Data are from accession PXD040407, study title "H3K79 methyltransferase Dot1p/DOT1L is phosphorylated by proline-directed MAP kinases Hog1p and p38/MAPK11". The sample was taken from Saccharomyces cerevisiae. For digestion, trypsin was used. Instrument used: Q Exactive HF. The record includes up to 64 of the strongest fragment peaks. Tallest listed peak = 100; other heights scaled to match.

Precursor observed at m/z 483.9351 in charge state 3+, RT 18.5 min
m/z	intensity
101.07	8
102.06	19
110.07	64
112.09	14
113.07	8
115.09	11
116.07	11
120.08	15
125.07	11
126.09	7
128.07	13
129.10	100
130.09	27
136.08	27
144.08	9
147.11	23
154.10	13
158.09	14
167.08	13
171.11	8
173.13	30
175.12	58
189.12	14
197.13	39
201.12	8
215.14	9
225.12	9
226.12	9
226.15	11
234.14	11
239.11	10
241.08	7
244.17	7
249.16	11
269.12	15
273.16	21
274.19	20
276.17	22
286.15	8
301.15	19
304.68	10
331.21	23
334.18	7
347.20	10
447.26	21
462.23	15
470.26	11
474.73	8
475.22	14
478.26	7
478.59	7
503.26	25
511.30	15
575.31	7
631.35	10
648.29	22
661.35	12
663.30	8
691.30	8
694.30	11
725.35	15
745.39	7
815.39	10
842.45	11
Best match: ERPKPPNKGDVGR
Certainty: 0.99
Mods: none; Molecular formula: C61H104N22O19; Monoisotopic mass: 1448.7848 Da; Explained intensity: 24%; Backbone bonds with an ion: 8 of 12; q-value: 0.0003; Source protein: Serine/threonine-protein kinase KIN4 (KIN4, Q01919); Location: 334-346; Residues the ladder does not order: E1-R2, P3-K4, G9-D10, V11-G12
Interpreted peaks:
102.06  a1
112.09  Imm-R-NH3
158.09  y1-NH3
175.12  y1
269.12  b2-NH3
286.15  b2
304.68  b5(2+)
331.21  y3
470.26  y9(2+)
478.26  p-NH3(3+)
478.59  p-NH3(3+) iso1
503.26  y5
511.30  b4
631.35  y6
745.39  y7
842.45  y8